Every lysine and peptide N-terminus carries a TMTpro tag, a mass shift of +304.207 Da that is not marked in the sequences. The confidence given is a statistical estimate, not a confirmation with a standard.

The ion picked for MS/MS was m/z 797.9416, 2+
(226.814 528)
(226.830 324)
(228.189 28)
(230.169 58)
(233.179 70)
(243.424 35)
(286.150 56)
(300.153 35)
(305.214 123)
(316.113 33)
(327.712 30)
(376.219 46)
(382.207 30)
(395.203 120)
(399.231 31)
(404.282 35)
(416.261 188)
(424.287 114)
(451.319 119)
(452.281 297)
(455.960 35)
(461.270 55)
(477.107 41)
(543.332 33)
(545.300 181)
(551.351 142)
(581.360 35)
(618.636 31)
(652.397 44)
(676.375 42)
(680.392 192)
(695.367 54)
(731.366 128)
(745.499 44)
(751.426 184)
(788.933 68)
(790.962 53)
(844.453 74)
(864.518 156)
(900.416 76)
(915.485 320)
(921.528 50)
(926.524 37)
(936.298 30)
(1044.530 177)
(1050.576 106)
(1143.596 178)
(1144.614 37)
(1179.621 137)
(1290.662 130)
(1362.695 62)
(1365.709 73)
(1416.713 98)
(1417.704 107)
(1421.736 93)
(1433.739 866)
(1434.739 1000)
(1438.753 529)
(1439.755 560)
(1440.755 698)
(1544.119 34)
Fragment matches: 416.261: y3 +LQR, 545.300: y4 +E, 731.366: y6 +GE, 844.453: y7 +L, 915.485: y8 +A, 1044.530: y9 +E, 1143.596: y10 +V, 452.281: b1 +F, 551.351: b2 +V, 680.392: b3 +E, 751.426: b4 +A, 864.518: b5 +L, 921.528: b6 +G, 1050.576: b7 +E, 1179.621: b8 +E, 286.150: y2-17, 399.231: y3-17, 424.287: a1, 652.397: a3, 788.933: precursor-18^2, 300.153: internal VEA, 316.113: internal GEE, 305.214: whole tag
Interpretation: FVEALGEELQR
Certainty: 0.99
Formula: C65[13C]7H116N16[15N]2O22
Monoisotopic mass: 1593.8687 Da
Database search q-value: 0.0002
From protein: Cytochrome c domain-containing protein (Bd1159, Q6MNS8)
Position in protein: 480-490
Precursor neutral mass: 1593.869 Da

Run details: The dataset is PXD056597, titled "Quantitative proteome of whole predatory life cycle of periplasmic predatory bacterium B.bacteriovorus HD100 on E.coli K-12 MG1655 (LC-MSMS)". The sample originates from Bdellovibrio bacteriovorus HD100. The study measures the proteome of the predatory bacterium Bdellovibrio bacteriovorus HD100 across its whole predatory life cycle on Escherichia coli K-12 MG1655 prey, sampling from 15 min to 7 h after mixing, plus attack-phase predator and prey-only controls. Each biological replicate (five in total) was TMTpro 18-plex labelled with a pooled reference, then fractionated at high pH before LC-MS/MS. Experimental condition: strain: HD100 and K-12 MG1655; material: cell pellet; genotype: wild type; medium: Ca/HEPES buffer. Proteins were proteolysed with trypsin. Spectra were acquired on Orbitrap Fusion Lumos.